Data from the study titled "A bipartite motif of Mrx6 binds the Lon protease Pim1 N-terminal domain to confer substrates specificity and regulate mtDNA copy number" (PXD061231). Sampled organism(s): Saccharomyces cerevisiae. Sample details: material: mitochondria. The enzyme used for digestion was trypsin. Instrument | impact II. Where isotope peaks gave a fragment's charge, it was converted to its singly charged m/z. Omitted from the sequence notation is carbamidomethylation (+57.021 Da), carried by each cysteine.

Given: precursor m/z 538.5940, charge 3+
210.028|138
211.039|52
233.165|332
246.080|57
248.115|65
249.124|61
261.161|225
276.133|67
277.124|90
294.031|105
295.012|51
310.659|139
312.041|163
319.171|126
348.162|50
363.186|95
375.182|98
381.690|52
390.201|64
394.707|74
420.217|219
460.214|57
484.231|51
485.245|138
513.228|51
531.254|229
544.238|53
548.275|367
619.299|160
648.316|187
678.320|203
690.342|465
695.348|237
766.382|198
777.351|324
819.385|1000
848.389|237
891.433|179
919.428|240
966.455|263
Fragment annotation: {"y3 +SGR": 319.171, "y4 +T": 420.217, "y5 +Q": 548.275, "y6 +F": 695.348, "y7 +A": 766.382, "y9 +EA": 966.455, "b5": 485.245, "b6 +Y": 648.316, "b7 +E": 777.351, "b8 +A": 848.389, "b9 +A": 919.428, "b9++": 460.214, "y5-NH3": 531.254, "y6-NH3": 678.320, "y7-NH3++": 375.182, "a9": 891.433, "int(FQ)": 276.133}
Top hit: AARGEYEAAFQTSGR
Chance of being right: 0.99
Lower-ranked matches: none
Modified residues: none
Calculated mass: 1612.7594 Da
Precursor error: +0.5 ppm
Neutral mass: 1612.760 Da